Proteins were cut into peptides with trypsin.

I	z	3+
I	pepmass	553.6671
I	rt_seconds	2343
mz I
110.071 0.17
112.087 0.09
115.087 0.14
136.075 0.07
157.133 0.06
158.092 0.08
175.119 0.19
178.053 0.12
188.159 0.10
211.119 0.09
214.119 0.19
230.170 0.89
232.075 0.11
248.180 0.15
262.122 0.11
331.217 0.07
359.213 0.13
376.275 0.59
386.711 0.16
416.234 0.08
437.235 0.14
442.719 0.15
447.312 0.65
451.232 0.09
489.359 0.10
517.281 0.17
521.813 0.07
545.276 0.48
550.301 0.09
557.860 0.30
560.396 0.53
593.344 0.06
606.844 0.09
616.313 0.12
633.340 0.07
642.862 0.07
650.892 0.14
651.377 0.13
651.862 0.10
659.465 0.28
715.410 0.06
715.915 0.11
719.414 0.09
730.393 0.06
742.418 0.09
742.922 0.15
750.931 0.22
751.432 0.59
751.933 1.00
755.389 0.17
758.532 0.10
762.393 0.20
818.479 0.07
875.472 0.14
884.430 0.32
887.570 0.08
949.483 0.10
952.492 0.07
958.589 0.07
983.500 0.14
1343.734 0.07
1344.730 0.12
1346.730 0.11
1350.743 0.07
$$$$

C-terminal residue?
That is lysine (K).

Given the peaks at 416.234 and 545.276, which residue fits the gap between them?
Subtraction gives 129.042, which matches the residue mass of glutamate (E) (129.043).

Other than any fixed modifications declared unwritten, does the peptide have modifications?
Yes, report a TMT 6/10/11-plex tag on the N-terminus and a TMT 6/10/11-plex tag on K11.

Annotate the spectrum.
230.170 (whole tag); 447.312 (y2+); 376.275 (y1+); 560.396 (y3+); 545.276 (b3+); 884.430 (b6-NH3+); 557.860 (y8++); 659.465 (y4+); 517.281 (a3+); 755.389 (b5-NH3+); 386.711 (b5++); 442.719 (b6-NH3++); 650.892 (y10++); 983.500 (b7-NH3+); 359.213 (b1+); 616.313 (b4+); 758.532 (y5+); 451.232 (b6++); 550.301 (b8++); 112.087 (imm(R-NH3)); 606.844 (b9++); 416.234 (b2+); 887.570 (y6+); 331.217 (a1+)

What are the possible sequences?
[TMT6plex]-EGEAREVVLAK[TMT6plex] (very strong, 99%)

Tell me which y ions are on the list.
y1, y2, y3, y4, y5, y6, y8 and y10.

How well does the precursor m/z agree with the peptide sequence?
Theoretical m/z 553.6662; mass error +1.6 ppm.

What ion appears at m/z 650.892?
m/z 650.892 is assigned as y10++, that is, the last 10 residues (GEAREVVLAK), charge 2+.

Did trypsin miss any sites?
1 altogether: after R5.